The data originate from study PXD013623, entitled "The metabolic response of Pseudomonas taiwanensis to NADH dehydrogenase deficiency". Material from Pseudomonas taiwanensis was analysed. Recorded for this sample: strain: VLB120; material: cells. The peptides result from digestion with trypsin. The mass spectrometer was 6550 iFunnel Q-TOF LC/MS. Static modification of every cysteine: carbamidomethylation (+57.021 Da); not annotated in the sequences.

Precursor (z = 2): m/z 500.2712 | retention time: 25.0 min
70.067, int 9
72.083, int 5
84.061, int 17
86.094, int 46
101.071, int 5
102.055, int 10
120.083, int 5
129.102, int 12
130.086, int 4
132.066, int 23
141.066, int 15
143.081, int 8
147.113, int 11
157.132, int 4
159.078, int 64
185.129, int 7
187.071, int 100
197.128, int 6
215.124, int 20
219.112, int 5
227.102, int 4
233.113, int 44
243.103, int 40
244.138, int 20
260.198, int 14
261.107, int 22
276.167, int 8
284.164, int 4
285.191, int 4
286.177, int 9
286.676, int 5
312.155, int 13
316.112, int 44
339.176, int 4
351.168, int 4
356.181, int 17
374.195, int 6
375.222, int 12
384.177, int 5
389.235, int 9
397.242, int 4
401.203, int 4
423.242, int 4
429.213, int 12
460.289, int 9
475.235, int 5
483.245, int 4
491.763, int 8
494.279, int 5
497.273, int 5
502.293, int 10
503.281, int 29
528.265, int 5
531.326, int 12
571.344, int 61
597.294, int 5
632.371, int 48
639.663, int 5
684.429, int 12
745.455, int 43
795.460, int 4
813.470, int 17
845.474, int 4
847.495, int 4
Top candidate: GEELPVDLK (secure, 99%)
Modifications: none
Theoretical neutral mass: 998.5284 Da
Error: -0.6 ppm
Bond coverage: 6 of 8
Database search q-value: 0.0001
From protein: Fumarate hydratase class I (HU747_14960, A0ABR6V9S6)
Position in protein: 360-368
Protein's organism: Pseudomonas taiwanensis
Assignments:
70.067: immonium P
102.055: immonium E
129.102: y1-H2O
130.086: y1-NH3
147.113: y1
159.078: a2
187.071: b2
197.128: internal PV
260.198: y2
286.177: y5^2+
312.155: internal PVD
316.112: b3
375.222: y3
491.763: p-NH3^2+
571.344: y5
684.429: y6
795.460: y7-H2O
813.470: y7